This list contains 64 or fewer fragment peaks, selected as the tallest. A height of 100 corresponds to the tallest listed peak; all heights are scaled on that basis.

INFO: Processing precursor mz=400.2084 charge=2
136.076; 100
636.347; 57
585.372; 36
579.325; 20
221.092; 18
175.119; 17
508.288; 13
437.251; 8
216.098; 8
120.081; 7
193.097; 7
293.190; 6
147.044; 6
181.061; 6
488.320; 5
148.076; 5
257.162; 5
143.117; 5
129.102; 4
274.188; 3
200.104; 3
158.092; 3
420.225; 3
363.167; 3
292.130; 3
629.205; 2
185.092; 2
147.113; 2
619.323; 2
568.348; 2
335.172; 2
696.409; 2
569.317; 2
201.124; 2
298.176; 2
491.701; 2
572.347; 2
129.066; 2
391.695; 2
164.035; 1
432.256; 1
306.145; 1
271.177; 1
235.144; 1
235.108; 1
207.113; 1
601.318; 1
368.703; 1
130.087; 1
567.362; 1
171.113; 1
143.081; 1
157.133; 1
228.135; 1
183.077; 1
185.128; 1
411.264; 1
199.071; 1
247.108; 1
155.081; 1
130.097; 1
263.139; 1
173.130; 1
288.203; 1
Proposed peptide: YGAAYVR (prob. 99%)
PTMs: none; Elemental formula: C37H54N10O10; Explained intensity: 68%; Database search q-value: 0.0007; Protein match: Beta-xylosidase alpha-L-arabinofuranosidase 2-like (OLEA9_A062204, A0A8S0P6X0); Location: 191-197; Precursor neutral mass: 798.402 Da
Interpreted peaks:
- 129.07: GA internal
- 136.08: imm Y
- 143.08: AA internal
- 158.09: y1-17
- 175.12: y1
- 193.10: a2
- 200.10: GAA internal
- 207.11: AY-28 internal
- 221.09: b2
- 235.11: AY internal
- 235.14: YV-28 internal
- 257.16: y2-17
- 263.14: YV internal
- 274.19: y2
- 292.13: b3
- 306.15: AAY internal
- 335.17: a4
- 363.17: b4
- 391.70: prec-17^2+
- 420.23: y3-17
- 437.25: y3
- 508.29: y4
- 579.33: y5
- 619.32: y6-17
- 636.35: y6

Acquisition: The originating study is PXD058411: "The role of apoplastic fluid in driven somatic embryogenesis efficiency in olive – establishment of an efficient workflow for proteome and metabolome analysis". The sample analysed here came from Olea europaea subsp. europaea. Conditions of this sample: strain: cultivar Galega vulgar, embryogenic line; material: conditioned culture medium (secretome). Proteolytic enzyme: trypsin. MS instrument: Orbitrap Exploris 240.